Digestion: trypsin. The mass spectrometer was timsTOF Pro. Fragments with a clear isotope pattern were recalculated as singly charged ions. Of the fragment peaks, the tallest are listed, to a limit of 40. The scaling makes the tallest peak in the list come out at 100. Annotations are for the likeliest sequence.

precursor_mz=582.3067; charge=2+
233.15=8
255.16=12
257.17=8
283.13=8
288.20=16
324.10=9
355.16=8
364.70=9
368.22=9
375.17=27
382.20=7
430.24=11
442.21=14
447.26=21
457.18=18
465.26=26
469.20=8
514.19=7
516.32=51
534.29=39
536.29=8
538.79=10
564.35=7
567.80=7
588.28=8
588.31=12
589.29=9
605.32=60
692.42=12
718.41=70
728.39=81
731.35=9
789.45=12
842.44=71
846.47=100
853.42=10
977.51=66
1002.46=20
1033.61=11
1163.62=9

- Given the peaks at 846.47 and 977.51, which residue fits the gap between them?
  The spacing of 131.04 matches methionine (M), whose residue mass is 131.04.

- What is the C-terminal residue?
  K, lysine.

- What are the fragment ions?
  447.26 y4
534.29 y5 +S
605.32 y6 +A
718.41 y7 +L
789.45 y8 +A
846.47 y9 +G
977.51 y10 +M
538.79 y11^2 +V
375.17 b4
588.31 y6-NH3

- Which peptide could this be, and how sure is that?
  SVMGALASQATK
How sure: 0.99
Other candidates: none in contention

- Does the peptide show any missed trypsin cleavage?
  Missed cleavages: none.

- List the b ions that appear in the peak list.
  b4.

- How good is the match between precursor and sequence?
  Calculated m/z 582.3081 implies an error of -2.4 ppm.